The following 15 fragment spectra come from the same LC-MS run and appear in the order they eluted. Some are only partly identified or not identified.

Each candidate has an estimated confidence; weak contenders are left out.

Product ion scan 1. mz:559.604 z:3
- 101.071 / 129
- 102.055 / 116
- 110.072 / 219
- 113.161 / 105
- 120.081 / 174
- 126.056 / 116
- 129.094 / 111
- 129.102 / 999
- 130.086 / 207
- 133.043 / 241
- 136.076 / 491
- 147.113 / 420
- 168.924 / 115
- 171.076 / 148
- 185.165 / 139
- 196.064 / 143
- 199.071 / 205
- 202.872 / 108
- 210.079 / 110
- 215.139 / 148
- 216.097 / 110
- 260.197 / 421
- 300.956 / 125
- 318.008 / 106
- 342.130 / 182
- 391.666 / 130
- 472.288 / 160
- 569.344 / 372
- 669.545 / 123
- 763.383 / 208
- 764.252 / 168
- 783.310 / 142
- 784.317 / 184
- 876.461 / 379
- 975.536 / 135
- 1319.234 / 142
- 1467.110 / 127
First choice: QSC[Carbamidomethyl]TSHVLATDTDIK with an M+1 precursor
How sure: 90%
PTMs: carbamidomethylation on C3; Molecular formula: C68H114N20O27S; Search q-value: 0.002; Observed mass: 1675.790 Da (M+1 peak)
Peaks accounted for: y1-18 = 129.102, y2 = 260.197, y1 = 147.113, y8 = 876.461, C(cam) immonium = 133.043, H immonium = 110.072, y7 = 763.383, y1-17 = 130.086, b2-17 = 199.071, b7-17+i = 784.317, b6-18^2 = 342.130, b7-17 = 783.310, y9 = 975.536, b7-18^2 = 391.666, a1 = 101.071, b2 = 216.097

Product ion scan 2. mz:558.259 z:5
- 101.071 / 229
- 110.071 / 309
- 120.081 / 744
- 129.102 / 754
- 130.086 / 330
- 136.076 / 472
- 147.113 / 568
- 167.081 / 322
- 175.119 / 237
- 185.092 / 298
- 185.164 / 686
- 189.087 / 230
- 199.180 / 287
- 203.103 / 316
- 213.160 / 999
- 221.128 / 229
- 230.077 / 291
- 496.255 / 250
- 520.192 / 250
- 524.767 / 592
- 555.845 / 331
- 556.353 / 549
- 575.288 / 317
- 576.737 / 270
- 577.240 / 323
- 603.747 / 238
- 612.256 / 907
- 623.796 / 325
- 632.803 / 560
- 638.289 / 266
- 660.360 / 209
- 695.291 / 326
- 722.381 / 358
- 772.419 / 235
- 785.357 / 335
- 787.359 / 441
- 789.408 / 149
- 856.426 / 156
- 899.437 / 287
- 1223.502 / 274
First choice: DNGEFSHHDLAPSLDTGTTEEDRLK with an M+3 precursor
How sure: 90%
PTMs: none; Molecular formula: C116H178N34O46; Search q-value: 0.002; Observed mass: 2786.259 Da (M+3 peak)
Peaks accounted for: b11^2 = 612.256, y1-18 = 129.102, F immonium = 120.081, y9^2 = 524.767, y1 = 147.113, y11^2 = 632.803, y1-17 = 130.086, b13-18^2 = 695.291, y11-18^2 = 623.796, b10^2+i = 577.240, int(PS-18) = 167.081, y10^2 = 575.288, int(TT) = 203.103, H immonium = 110.071, int(PS) = 185.092, b2 = 230.077, b11 = 1223.502, b10^2 = 576.737, y8^2 = 496.255, b9^2 = 520.192, b11-17^2 = 603.747, y5 = 660.360, y6 = 789.408

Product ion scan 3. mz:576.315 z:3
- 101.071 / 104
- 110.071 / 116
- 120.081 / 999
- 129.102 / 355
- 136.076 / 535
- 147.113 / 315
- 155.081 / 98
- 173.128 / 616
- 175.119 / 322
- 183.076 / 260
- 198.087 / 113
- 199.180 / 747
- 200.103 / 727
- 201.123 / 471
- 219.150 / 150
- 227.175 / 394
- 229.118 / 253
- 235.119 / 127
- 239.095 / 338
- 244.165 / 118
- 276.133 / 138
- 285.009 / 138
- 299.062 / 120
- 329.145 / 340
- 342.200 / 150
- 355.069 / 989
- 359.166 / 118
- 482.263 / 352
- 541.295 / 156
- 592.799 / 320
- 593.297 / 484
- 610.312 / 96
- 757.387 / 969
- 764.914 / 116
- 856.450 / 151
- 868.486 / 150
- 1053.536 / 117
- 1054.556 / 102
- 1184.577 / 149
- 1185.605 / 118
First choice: AQEVLINTVFQTYAK with an M+2 precursor
How sure: 99%
PTMs: none; Molecular formula: C79H125N19O24; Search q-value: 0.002; Observed mass: 1725.923 Da (M+2 peak)
Peaks accounted for: F immonium = 120.081, y6 = 757.387, int(LI-28) = 199.180, b2 = 200.103, Y immonium = 136.076, y5-17 = 593.297, y2-17 = 201.123, int(LI) = 227.175, y1-18 = 129.102, y4 = 482.263, b3 = 329.145, y1 = 147.113, b2-17 = 183.076, int(EV) = 229.118, b5 = 541.295, y7 = 856.450, int(EVL) = 342.200, int(FQ) = 276.133, y9-18 = 1053.536, Q immonium = 101.071, y5 = 610.312

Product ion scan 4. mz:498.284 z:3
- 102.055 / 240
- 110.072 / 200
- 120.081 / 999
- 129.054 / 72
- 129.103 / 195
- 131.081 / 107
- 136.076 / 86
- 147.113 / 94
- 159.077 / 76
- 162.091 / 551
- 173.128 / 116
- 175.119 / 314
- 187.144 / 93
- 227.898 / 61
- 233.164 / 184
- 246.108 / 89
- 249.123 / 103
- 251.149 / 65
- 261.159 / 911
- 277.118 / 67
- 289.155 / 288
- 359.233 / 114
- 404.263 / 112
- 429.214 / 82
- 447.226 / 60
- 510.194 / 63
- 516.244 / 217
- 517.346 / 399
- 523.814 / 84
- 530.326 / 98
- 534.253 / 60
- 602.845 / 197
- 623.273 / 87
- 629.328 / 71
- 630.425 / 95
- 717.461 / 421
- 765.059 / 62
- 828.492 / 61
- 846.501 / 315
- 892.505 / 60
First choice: [Delta:H(2)C(2)]-VYSASLESLLTKR
How sure: 85%
PTMs: an acetaldehyde adduct on the N-terminus; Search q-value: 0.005; Observed mass: 1491.830 Da
Peaks accounted for: a2 = 261.159, y6 = 717.461, y4 = 517.346, y7 = 846.501, y1 = 175.119, b2 = 289.155, E immonium = 102.055, b5-18 = 516.244, y11^2 = 602.845, y6^2 = 359.233, y3 = 404.263, int(SA-28) = 131.081, y5 = 630.425, int(SAS) = 246.108, Y immonium = 136.076, y9^2 = 523.814, b4-18 = 429.214, int(SA) = 159.077, b6-18 = 629.328, y7-18 = 828.492, b5 = 534.253, b4 = 447.226

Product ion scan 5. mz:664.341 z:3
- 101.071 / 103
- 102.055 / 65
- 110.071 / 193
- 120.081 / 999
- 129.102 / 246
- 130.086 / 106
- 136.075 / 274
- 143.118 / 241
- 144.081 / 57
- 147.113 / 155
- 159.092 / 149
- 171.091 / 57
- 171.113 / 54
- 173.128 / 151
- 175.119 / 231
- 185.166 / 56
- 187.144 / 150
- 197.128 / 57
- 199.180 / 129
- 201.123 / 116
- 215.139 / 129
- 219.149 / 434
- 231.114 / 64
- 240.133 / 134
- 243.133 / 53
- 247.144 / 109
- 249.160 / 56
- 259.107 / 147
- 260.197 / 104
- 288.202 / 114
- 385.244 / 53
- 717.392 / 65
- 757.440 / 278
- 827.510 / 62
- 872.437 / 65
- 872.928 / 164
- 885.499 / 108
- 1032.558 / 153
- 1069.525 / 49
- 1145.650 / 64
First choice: VFGDMTGHLFQPC[Carbamidomethyl]LVLR with an M+1 precursor
How sure: 90%
PTMs: carbamidomethylation on C13; Molecular formula: C90H140N24O23S2; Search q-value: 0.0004; Observed mass: 1990.001 Da (M+1 peak)
Peaks accounted for: F immonium = 120.081, a2 = 219.149, y6 = 757.440, y1 = 175.119, H immonium = 110.071, y8 = 1032.558, y2 = 288.202, b2 = 247.144, y7 = 885.499, Q immonium = 101.071, y15^2 = 872.437, y9 = 1145.650

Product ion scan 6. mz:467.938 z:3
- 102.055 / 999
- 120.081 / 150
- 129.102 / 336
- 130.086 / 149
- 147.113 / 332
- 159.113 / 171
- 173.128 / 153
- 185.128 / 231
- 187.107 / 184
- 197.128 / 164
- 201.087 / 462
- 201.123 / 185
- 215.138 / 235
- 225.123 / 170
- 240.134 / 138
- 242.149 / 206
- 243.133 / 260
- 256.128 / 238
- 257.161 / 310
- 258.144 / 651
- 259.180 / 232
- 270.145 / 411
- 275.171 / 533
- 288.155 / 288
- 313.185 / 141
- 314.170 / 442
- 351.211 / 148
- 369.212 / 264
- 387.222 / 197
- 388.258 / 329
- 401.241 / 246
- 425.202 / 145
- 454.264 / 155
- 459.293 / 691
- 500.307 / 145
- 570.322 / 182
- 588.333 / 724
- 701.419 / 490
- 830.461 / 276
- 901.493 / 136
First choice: VSSLLAELEAIQK with an M+1 precursor
How sure: 99%
PTMs: none; Molecular formula: C62H109N15O21; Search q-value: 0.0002; Observed mass: 1400.792 Da (M+1 peak)
Peaks accounted for: E immonium = 102.055, y5 = 588.333, y4 = 459.293, y2-17 = 258.144, y2 = 275.171, y6 = 701.419, int(AE) = 201.087, int(LAE) = 314.170, int(SSL-18) = 270.145, y1-18 = 129.102, y1 = 147.113, y3 = 388.258, y2-18 = 257.161, int(SSL) = 288.155, y7 = 830.461, b4-18 = 369.212, int(EL) = 243.133, int(SSLL) = 401.241, b3-18 = 256.128, int(EL-28) = 215.138, int(LA) = 185.128, int(IQ) = 242.149, b4 = 387.222, int(SL) = 201.123, b2 = 187.107, y5-18 = 570.322, a2 = 159.113, int(EL-18) = 225.123, int(SL-28) = 173.128, y1-17 = 130.086, y6^2 = 351.211, b5 = 500.307, int(AIQ) = 313.185, y8 = 901.493

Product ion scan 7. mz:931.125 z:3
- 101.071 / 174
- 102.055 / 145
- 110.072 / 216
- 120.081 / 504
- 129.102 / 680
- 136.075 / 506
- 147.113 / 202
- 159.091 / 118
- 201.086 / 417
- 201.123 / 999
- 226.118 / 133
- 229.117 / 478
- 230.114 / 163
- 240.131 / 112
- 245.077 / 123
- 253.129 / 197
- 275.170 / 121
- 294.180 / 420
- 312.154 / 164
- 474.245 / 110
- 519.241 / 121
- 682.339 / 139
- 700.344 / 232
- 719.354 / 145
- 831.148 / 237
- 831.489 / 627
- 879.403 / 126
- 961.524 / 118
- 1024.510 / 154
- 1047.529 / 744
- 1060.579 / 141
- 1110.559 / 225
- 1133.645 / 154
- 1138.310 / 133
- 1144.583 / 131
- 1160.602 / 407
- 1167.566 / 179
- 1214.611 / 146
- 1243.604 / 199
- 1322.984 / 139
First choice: DLTQNTAVSIN[Deamidated]FKDPQFAEDYVFK
How sure: 60%
Other possibilities: DLTQNTAVSINFKDPQFAEDYVFK with an M+1 precursor (10%)
Deamidation and a 13C precursor both add about 1 Da.
Observed mass: 2790.353 Da
Peaks accounted for (best match): a2 = 201.123, y1-18 = 129.102, Y immonium = 136.075, F immonium = 120.081, b2 = 229.117, y2 = 294.180, y19^2 = 1110.559, y1 = 147.113, y10 = 1243.604, y20^2 = 1167.566, Q immonium = 101.071, b3-18 = 312.154, y17^2 = 1024.510, E immonium = 102.055

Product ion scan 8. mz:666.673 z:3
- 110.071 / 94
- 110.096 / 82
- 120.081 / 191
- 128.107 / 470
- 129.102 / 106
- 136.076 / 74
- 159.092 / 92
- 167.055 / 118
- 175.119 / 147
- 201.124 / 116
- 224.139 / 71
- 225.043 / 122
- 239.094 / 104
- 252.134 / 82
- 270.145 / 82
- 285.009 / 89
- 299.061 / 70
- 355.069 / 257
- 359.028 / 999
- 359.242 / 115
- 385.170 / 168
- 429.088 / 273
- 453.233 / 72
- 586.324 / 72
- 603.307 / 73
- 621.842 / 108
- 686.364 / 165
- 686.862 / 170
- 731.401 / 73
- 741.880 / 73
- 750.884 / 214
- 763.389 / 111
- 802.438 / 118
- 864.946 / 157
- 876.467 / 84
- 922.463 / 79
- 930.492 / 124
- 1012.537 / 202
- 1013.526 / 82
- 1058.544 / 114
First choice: SLQSVAEERAGRHC[Carbamidomethyl]GALR with an M+1 precursor
How sure: 75%
Observed mass: 1996.997 Da (M+1 peak)
Peaks accounted for: y1 = 175.119, b2 = 201.124, y3 = 359.242, H immonium = 110.071, y13^2 = 741.880, b6 = 586.324

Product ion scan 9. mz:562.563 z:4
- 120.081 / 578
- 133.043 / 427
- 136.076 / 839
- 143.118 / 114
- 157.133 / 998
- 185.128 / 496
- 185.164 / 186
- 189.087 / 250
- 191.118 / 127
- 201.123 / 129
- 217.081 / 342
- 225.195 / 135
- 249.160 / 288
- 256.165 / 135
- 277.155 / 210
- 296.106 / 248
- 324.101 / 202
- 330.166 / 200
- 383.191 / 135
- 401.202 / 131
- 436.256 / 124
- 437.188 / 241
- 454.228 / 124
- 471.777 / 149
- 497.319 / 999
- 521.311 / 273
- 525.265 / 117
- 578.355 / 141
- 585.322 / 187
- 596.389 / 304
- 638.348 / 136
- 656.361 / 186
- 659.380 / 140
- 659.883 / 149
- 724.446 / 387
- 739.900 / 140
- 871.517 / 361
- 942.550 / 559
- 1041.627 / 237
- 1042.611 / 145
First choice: ALSELAALC[Carbamidomethyl]YLVAFQVPRPK with an M+1 precursor
How sure: 99%
PTMs: carbamidomethylation on C9; Molecular formula: C104H168N26O27S; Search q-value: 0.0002; Observed mass: 2246.223 Da (M+1 peak)
Peaks accounted for: y4 = 497.319, a2 = 157.133, Y immonium = 136.076, F immonium = 120.081, y8 = 942.550, b2 = 185.128, C(cam) immonium = 133.043, y6 = 724.446, y7 = 871.517, int(SE) = 217.081, y5 = 596.389, y4^2 = 249.160, y9^2 = 521.311, int(SE-28) = 189.087, int(C[Carbamidomethyl]Y-28) = 296.106, int(LC[Carbamidomethyl]Y) = 437.188, y9 = 1041.627, int(YL) = 277.155, int(C[Carbamidomethyl]Y) = 324.101, int(LSE) = 330.166, b6 = 585.322, b7 = 656.361, y11^2+i = 659.883, y8^2 = 471.777, y11^2 = 659.380, b7-18 = 638.348, int(LAA) = 256.165, b4-18 = 383.191, b4 = 401.202, int(LS) = 201.123, y7^2 = 436.256

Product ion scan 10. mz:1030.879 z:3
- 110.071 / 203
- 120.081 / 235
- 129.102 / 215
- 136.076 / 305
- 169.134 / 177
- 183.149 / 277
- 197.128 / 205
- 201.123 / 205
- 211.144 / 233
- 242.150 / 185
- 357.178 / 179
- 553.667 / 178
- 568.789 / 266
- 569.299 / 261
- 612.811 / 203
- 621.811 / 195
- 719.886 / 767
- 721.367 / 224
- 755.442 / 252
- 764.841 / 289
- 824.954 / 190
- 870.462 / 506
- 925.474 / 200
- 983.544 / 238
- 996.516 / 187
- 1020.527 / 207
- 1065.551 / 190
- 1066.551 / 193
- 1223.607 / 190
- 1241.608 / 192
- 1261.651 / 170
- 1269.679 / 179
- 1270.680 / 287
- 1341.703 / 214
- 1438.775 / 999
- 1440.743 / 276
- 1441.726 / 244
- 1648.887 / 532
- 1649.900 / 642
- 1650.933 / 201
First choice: VPLPGTSC[Carbamidomethyl]LASASVTPLPMNLLDSLTVHAK with an M+1 precursor
How sure: 90%
PTMs: carbamidomethylation on C8; Molecular formula: C136H229N35O42S2; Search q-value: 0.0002; Observed mass: 3089.615 Da (M+1 peak)
Peaks accounted for: y13 = 1438.775, y13^2 = 719.886, y15+i = 1649.900, y15 = 1648.887, y8 = 870.462, int(PL-28) = 183.149, y7 = 755.442, b15 = 1441.726, y9 = 983.544, int(PL) = 211.144, y1-18 = 129.102, y12 = 1341.703, y2-17 = 201.123, b2 = 197.128, H immonium = 110.071, b9 = 925.474, b13 = 1241.608, b13-18 = 1223.607, y15^2 = 824.954, b10 = 996.516, a2 = 169.134

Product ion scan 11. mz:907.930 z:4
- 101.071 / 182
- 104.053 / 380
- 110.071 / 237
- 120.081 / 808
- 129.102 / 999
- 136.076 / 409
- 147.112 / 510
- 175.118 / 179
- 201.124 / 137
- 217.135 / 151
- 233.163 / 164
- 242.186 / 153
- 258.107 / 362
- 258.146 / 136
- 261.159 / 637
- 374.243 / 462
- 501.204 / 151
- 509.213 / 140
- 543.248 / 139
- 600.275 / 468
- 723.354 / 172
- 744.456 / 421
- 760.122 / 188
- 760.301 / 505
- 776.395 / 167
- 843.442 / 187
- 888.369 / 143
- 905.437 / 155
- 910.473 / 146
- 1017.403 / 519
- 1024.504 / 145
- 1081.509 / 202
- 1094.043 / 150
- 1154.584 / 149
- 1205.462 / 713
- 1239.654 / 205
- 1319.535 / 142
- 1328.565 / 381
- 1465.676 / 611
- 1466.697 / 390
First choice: HAYEVC[Carbamidomethyl]QEMGLMEDLLKLPFTNTEQEC[Carbamidomethyl]LVK with an M+3 precursor
How sure: 90%
PTMs: carbamidomethylation on C6 and carbamidomethylation on C27; Molecular formula: C157H249N39O51S4; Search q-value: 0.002; Observed mass: 3627.691 Da (M+3 peak)
Peaks accounted for: y1-18 = 129.102, F immonium = 120.081, b10 = 1205.462, y12 = 1465.676, b8 = 1017.403, y1 = 147.112, b6 = 760.301, b5 = 600.275, Y immonium = 136.076, M immonium = 104.053, int(QE) = 258.107, H immonium = 110.071, y21^2 = 1239.654, Q immonium = 101.071, y6 = 776.395, y7 = 905.437, int(LK) = 242.186, b4 = 501.204, y19^2 = 1154.584, y15^2 = 910.473, b7 = 888.369, b8^2 = 509.213

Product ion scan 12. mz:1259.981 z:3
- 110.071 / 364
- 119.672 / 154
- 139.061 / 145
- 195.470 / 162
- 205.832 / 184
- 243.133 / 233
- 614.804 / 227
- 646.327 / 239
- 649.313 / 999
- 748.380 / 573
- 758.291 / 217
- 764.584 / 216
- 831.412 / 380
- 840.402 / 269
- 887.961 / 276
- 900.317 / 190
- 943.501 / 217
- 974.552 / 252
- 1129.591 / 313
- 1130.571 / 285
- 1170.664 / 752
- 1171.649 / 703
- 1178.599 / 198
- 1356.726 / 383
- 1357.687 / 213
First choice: C[Carbamidomethyl]TFAATRPSSVLLEQLAVC[Carbamidomethyl]VSQGEPVLLVGETGTGK with an M+3 precursor
How sure: 50%
Other possibilities: C[Carbamidomethyl]TFAATRPSSVLLEQLAVC[Carbamidomethyl]VSQ[Deamidated]GEPVLLVGETGTGK with an M+2 precursor (10%)
Deamidation and a 13C precursor both add about 1 Da.
Observed mass: 3776.921 Da (M+3 peak)
Peaks accounted for (best match): y7 = 649.313, y12 = 1170.664, y8 = 748.380, y14 = 1356.726, b15^2 = 831.412, b16^2 = 887.961, y10 = 974.552, b12^2 = 646.327, int(LE) = 243.133

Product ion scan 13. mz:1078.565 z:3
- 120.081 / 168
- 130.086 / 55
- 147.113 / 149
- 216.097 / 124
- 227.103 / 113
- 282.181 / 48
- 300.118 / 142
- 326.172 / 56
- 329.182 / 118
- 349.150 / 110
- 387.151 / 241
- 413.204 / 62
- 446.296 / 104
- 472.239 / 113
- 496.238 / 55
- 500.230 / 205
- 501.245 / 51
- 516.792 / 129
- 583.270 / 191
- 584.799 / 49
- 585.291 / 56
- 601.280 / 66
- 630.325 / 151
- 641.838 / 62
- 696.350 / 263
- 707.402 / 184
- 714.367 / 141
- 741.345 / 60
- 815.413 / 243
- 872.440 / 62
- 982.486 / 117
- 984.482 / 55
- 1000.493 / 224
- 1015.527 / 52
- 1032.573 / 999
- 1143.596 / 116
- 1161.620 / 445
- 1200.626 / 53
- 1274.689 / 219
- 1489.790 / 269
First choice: SPSDITISAQPALSNFISQLEPEVFNSLVK with an M+2 precursor
How sure: 90%
PTMs: none; Molecular formula: C145H231N35O48; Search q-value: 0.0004; Observed mass: 3232.673 Da (M+2 peak)
Peaks accounted for: y9 = 1032.573, y10 = 1161.620, y13 = 1489.790, b7-18 = 696.350, b4 = 387.151, b10 = 1000.493, y11 = 1274.689, b5 = 500.230, b6-18 = 583.270, y6 = 707.402, F immonium = 120.081, int(PALSNF) = 630.325, y1 = 147.113, int(PSD) = 300.118, b7 = 714.367, y9^2 = 516.792, int(SQ) = 216.097, int(ISQ) = 329.182, b10-18 = 982.486, y10-18 = 1143.596, a5 = 472.239, int(EP) = 227.103, int(SNF) = 349.150, y4 = 446.296, b6 = 601.280, int(PSDI) = 413.204, b9 = 872.440, int(PEV) = 326.172, y1-17 = 130.086, int(PAL) = 282.181

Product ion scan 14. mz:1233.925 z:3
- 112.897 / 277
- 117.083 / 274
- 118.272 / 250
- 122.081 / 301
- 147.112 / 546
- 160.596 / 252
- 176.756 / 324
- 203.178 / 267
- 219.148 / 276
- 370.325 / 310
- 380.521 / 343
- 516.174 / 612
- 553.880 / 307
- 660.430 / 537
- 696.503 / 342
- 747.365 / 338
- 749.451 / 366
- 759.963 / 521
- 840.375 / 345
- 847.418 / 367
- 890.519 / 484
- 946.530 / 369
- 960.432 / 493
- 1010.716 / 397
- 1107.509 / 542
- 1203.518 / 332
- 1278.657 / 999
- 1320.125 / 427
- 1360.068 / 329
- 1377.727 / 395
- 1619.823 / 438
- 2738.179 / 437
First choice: KNDIGDAM[Oxidation]VFC[Carbamidomethyl]LNNAEAAEEIVDC[Carbamidomethyl]ITESLSILK with an M+1 precursor
How sure: 90%
PTMs: oxidation on M8, carbamidomethylation on C11 and carbamidomethylation on C24; Molecular formula: C156H256N40O57S3; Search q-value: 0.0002; Observed mass: 3698.753 Da (M+1 peak)
Peaks accounted for: y11 = 1278.657, y1 = 147.112, b10 = 1107.509, y6 = 660.430, b9 = 960.432, y8 = 890.519, y12 = 1377.727, b15^2 = 840.375

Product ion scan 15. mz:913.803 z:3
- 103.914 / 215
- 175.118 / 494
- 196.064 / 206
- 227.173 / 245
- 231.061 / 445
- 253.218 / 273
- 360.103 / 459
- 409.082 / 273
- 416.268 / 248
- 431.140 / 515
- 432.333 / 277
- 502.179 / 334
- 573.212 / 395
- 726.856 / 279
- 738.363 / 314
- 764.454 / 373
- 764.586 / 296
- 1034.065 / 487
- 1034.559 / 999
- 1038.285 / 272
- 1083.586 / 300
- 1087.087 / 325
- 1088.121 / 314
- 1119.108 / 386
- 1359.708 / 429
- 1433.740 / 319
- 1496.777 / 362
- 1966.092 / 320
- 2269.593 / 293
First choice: DDEAAAVALSSLVHALDELNM[Oxidation]VAIVR with an M+1 precursor
How sure: 90%
PTMs: oxidation on M21; Molecular formula: C117H196N32O41S; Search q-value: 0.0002; Observed mass: 2738.387 Da (M+1 peak)
Peaks accounted for: y19^2+i = 1034.559, b4 = 431.140, y1 = 175.118, y19^2 = 1034.065, b3 = 360.103, b2 = 231.061, y12 = 1359.708, b6 = 573.212, y21^2 = 1119.108, y13 = 1496.777, b5 = 502.179, y20^2 = 1083.586

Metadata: Derived from Mus musculus. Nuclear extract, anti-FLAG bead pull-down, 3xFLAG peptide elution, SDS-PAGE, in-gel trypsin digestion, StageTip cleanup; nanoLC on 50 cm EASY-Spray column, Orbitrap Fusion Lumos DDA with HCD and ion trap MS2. Sample conditions: strain: E14 embryonic stem cells; material: nuclear extract; genotype: endogenous N-terminal FLAG-HA-tagged Kat6b; treatment: FLAG affinity purification, bait KAT6B; extract: anti-FLAG pull-down eluate, in-gel trypsin digest. Peptides were produced with trypsin as the protease. The instrument in this experiment was Orbitrap Fusion Lumos; ions were fragmented by HCD.